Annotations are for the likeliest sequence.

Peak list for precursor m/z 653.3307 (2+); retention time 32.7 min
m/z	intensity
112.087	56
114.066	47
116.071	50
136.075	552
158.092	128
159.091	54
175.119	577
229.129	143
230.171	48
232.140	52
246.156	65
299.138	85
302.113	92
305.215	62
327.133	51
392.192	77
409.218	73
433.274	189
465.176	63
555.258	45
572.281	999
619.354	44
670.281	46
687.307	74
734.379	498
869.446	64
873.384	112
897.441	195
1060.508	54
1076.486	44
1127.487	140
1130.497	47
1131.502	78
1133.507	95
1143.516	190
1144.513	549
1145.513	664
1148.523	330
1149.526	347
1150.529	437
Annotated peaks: [(175.119, "y1 +R"), (246.156, "y2 +A"), (409.218, "y3 +Y"), (572.281, "y4 +Y"), (687.307, "y5 +D"), (873.384, "y6 +W"), (433.274, "b1 +(+304.21)-Q"), (619.354, "b2 +W"), (734.379, "b3 +D"), (897.441, "b4 +Y"), (1060.508, "b5 +Y"), (158.092, "y1-NH3"), (229.129, "y2-NH3"), (392.192, "y3-NH3"), (555.258, "y4-NH3"), (670.281, "y5-NH3"), (869.446, "a4"), (299.138, "int YY-CO"), (302.113, "int WD"), (327.133, "int YY"), (465.176, "int WDY"), (112.087, "immonium R-NH3"), (136.075, "immonium Y"), (159.091, "immonium W"), (305.215, "intact tag")]
Assignment: (+304.21)-QWDYYAR
P(correct): 99%
Modified residues: a TMTpro tag on the N-terminus
Monoisotopic mass: 1304.6474 Da
Mass error: -0.4 ppm
Intensity explained: 59%
Backbone bonds with an ion: 6 of 6
Neutral mass: 1304.647 Da
Residues the ladder does not order: none

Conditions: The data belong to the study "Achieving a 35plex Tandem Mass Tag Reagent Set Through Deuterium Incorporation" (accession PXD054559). The sample analysed here came from Homo sapiens. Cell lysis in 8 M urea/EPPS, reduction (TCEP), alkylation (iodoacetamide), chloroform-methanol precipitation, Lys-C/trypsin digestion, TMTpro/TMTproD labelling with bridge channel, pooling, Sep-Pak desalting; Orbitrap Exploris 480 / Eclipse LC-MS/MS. Conditions of this sample: material: cells. The digestion used trypsin. Which fragmentation method? HCD.